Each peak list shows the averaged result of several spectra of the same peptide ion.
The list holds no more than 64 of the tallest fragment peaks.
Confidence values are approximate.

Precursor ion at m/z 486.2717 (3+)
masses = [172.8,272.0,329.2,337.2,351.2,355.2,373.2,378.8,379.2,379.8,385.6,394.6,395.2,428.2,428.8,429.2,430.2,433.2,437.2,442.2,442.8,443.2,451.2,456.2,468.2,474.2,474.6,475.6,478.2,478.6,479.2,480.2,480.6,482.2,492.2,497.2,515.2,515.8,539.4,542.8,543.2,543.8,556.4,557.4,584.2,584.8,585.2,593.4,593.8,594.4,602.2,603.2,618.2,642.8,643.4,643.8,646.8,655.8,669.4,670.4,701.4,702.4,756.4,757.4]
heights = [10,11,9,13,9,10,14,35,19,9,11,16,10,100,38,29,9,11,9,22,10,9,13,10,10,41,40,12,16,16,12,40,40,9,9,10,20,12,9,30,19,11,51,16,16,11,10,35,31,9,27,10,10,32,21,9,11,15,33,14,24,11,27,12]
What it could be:
* GDVTTQVSLQPALK: near certain, 99%
Modified residues: none
Calculated mass: 1455.7933 Da
Bonds covered: 10 of 13
Peak labels:
y5: 556.4
y6 +L: 669.4
y7 +S: 756.4
y7(2+): 378.8
y9(2+) +QV: 492.2
y10(2+) +T: 542.8
y11(2+) +T: 593.4
y12(2+) +V: 642.8
b3 +GDV: 272.0
b4 +T: 373.2
b5 +T: 474.2
b6 +Q: 602.2
b7 +V: 701.4
b7(2+): 351.2
b9(2+) +SL: 451.2
b10(2+) +Q: 515.2
b13(2+) +PAL: 655.8
b5-H2O: 456.2
y4 or y8(2+): 428.2
precursor-H2O(3+): 480.2
y5+i: 557.4
b6+i: 603.2
y6+i: 670.4
b7+i: 702.4
y7+i: 757.4

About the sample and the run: Source species: Danio rerio. How were the ions fragmented? By CID. Fragment m/z values are accurate only to about 0.5.